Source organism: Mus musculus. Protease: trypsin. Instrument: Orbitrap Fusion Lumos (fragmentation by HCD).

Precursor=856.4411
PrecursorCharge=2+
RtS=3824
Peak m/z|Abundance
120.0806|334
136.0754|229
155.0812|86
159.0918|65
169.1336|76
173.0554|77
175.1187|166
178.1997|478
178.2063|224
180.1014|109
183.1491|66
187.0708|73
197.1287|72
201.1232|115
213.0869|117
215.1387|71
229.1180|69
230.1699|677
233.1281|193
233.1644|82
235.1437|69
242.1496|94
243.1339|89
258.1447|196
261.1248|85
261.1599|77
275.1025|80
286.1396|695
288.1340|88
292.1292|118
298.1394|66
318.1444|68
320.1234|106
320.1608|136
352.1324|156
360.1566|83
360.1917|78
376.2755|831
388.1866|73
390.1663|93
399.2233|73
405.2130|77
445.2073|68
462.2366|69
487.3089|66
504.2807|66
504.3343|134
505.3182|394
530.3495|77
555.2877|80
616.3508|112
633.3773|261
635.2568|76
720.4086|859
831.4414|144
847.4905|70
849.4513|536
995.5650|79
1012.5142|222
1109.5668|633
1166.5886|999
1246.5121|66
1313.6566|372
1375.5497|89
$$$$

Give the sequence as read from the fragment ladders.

For precursor m/z 856.4411 and charge 2+: neutral mass 1710.868 Da.

Stepping through the y ions from the C-terminus, beginning from water plus a proton (19.018):
y1 376.2755: +357.2577 = K(+229.16)
y2 505.3182: +129.0427 = E
y3 633.3773: +128.0591 = Q
y4 720.4086: +87.0313 = S
y5 849.4513: +129.0427 = E
y6 1012.5142: +163.0629 = Y
y7 1109.5668: +97.0526 = P
y8 1166.5886: +57.0218 = G
y9 1313.6566: +147.0680 = F
Difference between MH+ and the last y ion: 398.22 = a gap (residues unknown)

From a start of one proton (1.007), the b ions read from the N-terminal end:
b2 173.0554: +172.0481 = maybe D + G; order not shown
b3 286.1396: +113.0842 = L/I
b4 399.2233: +113.0837 = L/I

The steps fix [gap 172.0481]LLFGPYESQEK(+229.16), where a mass stands for residues that they leave open. Each L may be isoleucine.

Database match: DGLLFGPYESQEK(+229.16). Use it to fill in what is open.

Gap 172.0481 -> DG (172.048)
The peptide's calculated mass is 1710.867 Da.

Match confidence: 0.99
Fragment ions:
- immonium F, 120.0806
- immonium Y, 136.0754
- int. GP, 155.0812
- b2, 173.0554
- intact tag, 230.1699
- int. PY-CO, 233.1281
- int. LF-CO, 233.1644
- a3, 258.1447
- int. PY, 261.1248
- int. LF, 261.1599
- b3, 286.1396
- int. GPY, 318.1444
- y1, 376.2755
- int. PYE, 390.1663
- b4, 399.2233
- y2-H2O, 487.3089
- y2, 505.3182
- y7^2, 555.2877
- y3-NH3, 616.3508
- y3, 633.3773
- y4, 720.4086
- y5-H2O, 831.4414
- y5, 849.4513
- y6, 1012.5142
- y7, 1109.5668
- y8, 1166.5886
- y9, 1313.6566